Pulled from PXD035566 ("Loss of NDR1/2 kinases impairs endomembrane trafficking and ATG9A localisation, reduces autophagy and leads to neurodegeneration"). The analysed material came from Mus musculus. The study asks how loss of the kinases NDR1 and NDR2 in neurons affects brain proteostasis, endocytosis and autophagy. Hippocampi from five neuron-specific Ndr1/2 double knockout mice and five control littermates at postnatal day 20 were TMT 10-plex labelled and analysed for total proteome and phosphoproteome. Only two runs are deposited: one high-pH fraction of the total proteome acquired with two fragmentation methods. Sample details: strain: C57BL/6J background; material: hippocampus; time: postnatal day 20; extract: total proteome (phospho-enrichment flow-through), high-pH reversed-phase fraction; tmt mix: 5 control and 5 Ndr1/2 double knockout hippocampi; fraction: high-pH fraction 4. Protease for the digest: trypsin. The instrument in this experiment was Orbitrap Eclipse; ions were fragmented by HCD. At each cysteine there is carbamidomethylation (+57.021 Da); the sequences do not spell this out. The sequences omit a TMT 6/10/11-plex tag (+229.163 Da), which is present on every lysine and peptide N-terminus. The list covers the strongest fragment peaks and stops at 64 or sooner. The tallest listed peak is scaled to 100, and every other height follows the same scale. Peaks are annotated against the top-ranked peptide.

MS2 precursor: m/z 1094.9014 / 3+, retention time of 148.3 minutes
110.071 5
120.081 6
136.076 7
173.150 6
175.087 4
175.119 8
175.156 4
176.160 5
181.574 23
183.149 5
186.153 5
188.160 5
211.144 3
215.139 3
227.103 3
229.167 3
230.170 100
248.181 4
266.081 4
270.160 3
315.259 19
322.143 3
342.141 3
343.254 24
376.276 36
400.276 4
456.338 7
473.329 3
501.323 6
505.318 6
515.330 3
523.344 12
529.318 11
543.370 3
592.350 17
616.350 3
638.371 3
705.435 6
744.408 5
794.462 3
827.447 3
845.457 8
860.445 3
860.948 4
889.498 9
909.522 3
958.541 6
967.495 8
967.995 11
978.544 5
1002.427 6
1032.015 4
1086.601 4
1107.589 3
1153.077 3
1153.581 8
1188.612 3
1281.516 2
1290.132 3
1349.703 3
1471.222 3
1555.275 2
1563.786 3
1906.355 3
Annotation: {"230.170": "intact tag", "376.276": "y1", "343.254": "b1", "315.259": "a1", "592.350": "y3", "967.995": "b15^2 13C", "529.318": "b3", "889.498": "y5-H2O", "967.495": "b15^2", "1153.581": "b18^2 13C", "845.457": "b6", "505.318": "y2", "705.435": "y4", "958.541": "b7", "501.323": "a3", "120.081": "imm. F", "744.408": "b5", "978.544": "y6", "1032.015": "b16^2", "860.948": "b13^2 13C", "400.276": "b2", "1086.601": "b8", "616.350": "b4", "860.445": "b13^2", "827.447": "b6-H2O", "1107.589": "y7", "1349.703": "y9", "1153.077": "b18^2", "215.139": "internal TL"}
ID: LGESQTLQQFSRDVDEIEAW(ox)ISEK 0.75
Measured neutral mass: 3281.682 Da